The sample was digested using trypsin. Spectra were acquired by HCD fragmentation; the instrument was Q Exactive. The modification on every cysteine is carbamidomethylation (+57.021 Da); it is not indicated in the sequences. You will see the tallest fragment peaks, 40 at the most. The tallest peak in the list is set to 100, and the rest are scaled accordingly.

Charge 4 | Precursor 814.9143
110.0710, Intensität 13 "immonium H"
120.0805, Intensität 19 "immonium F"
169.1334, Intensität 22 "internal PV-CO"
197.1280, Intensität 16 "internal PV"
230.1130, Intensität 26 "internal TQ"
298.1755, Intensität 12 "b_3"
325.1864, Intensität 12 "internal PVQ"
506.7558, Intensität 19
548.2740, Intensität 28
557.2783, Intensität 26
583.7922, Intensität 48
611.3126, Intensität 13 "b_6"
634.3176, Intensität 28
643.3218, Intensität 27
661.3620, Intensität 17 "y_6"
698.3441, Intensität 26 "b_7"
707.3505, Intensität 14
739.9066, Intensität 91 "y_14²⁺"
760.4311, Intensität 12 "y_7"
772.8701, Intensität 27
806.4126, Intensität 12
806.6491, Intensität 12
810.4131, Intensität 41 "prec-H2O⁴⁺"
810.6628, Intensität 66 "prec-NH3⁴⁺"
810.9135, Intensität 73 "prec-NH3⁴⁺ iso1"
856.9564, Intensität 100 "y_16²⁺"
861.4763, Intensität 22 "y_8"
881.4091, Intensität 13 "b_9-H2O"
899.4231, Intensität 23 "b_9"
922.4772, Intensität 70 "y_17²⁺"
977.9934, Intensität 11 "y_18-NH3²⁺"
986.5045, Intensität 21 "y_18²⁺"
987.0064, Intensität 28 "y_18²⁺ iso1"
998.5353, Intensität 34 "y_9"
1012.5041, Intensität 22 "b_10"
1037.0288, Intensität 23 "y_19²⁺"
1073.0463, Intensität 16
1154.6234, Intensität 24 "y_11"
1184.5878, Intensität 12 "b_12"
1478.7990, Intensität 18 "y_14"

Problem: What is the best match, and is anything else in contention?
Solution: TPVANQSSNLTATQMSFPVQGVHTVAQTVSR [85%] or PTVANQSSNLTATQMSFPVQGVHTVAQTVSR [10%]
The order of two neighbouring residues is in doubt.

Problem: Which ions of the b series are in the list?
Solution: b3, b6, b7, b9, b10 and b12.

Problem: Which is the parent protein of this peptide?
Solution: AT-rich interactive domain-containing protein 2 (ARID2, Q68CP9), residues 653 to 683.

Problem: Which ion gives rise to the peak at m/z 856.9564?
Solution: m/z 856.9564 is assigned as y_16²⁺, that is, the last 16 residues (SFPVQGVHTVAQTVSR), charge 2+.

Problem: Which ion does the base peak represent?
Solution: The peak at m/z 856.9564 is assigned to y_16²⁺, which represents the last 16 residues (SFPVQGVHTVAQTVSR), charge 2+.